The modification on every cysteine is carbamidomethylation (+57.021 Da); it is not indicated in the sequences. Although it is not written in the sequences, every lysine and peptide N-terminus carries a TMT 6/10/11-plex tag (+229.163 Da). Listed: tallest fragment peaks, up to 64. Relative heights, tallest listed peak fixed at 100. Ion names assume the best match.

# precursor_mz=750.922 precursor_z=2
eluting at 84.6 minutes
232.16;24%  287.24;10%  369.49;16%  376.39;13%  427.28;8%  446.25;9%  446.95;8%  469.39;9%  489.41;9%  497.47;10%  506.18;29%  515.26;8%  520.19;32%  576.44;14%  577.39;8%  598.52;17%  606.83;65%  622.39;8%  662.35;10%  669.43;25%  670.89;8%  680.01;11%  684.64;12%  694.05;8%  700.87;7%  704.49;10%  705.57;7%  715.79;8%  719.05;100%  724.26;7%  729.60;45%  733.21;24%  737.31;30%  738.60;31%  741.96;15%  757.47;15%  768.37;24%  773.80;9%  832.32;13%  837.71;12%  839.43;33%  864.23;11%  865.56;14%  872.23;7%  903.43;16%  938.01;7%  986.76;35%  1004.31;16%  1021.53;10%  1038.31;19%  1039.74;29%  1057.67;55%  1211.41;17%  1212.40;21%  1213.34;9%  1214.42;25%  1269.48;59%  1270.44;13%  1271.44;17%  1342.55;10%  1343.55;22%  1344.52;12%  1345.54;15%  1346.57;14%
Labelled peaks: y2 232.16, y5 515.26, y6 662.35, y7 733.21, y8 832.32, y9 903.43, y10 1004.31, y12 1214.42, b1 287.24, b3 497.47, b5 669.43, b6 768.37, b7 839.43, b8 986.76, b9 1057.67, b11 1269.48, y4-NH3 427.28, a3 469.39, prec-H2O++ 741.96, b11 13C 1270.44
Proposed peptides:
1) GPITAVAFAPDGR (confidence 99%)
Modifications: only the fixed ones | Intensity explained: 36% | Bonds covered: 9 of 12 | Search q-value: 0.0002 | Protein's organism: Homo sapiens | Measured neutral mass: 1499.829 Da

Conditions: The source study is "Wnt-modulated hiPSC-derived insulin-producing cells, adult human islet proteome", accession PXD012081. organism=Homo sapiens. Sample details: run type: fraction series; material: hiPSC-derived pancreatic endocrine cells and adult pancreatic islets (mixed in TMT pool); extract: basic pH reversed-phase peptide fraction. Proteins were subjected to digestion with trypsin. Recorded with CID fragmentation (instrument: Orbitrap Fusion). Fragments were measured at unit resolution, so match them within 0.5 m/z.